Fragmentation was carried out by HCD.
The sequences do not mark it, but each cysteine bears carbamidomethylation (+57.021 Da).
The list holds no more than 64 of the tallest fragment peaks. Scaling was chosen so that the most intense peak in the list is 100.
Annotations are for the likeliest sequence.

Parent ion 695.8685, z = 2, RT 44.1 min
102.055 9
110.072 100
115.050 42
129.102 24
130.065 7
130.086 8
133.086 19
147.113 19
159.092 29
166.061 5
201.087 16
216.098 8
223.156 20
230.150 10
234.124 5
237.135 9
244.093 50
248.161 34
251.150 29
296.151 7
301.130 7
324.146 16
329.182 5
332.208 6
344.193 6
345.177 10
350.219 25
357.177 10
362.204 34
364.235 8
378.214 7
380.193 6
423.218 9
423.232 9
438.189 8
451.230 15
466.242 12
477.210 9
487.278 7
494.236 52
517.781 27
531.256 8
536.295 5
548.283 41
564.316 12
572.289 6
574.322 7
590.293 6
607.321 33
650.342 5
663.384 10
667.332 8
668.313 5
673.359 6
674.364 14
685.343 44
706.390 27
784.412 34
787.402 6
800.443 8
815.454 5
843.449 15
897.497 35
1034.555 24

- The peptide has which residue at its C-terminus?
  The residue is lysine (K).

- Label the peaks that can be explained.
  * 110.072 = imm(H)
* 494.236 = b4
* 244.093 = b2
* 685.343 = y5
* 115.050 = b1
* 548.283 = y4
* 897.497 = y7
* 248.161 = y2
* 362.204 = y3
* 784.412 = y6
* 607.321 = b5
* 251.150 = int(LH)
* 159.092 = imm(W)
* 517.781 = y8++
* 706.390 = b6
* 350.219 = int(HLV)
* 1034.555 = y8
* 129.102 = y1-H2O
* 223.156 = int(LH-CO)
* 147.113 = y1
* 324.146 = int(HW)
* 843.449 = b7
* 466.242 = a4
* 357.177 = b3
* 230.150 = y2-H2O
* 345.177 = y3-NH3
* 237.135 = int(VH)
* 102.055 = imm(E)
* 130.086 = y1-NH3
* 216.098 = a2
* 364.235 = int(LHL)
* 438.189 = int(HWN)
* 531.256 = y4-NH3
* 667.332 = y5-H2O
* 574.322 = y9++
* 301.130 = int(WN)
* 296.151 = int(HW-CO)
* 487.278 = int(HLVH)
* 572.289 = b9++
* 380.193 = int(ELH)
* 344.193 = y3-H2O
* 536.295 = int(LVHW)
* 815.454 = a7
* 329.182 = a3
* 668.313 = y5-NH3

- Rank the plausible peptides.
  (carb)-AELHLVHWNTK, 99%

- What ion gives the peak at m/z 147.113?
  At m/z 147.113: y1, corresponding to the last residue (K), charge 1+.

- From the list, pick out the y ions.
  y1, y2, y3, y4, y5, y6, y7, y8 and y9.

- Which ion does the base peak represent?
  The ion observed at m/z 110.072 is imm(H). It represents the immonium ion of histidine.

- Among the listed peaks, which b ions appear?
  b1, b2, b3, b4, b5, b6, b7 and b9.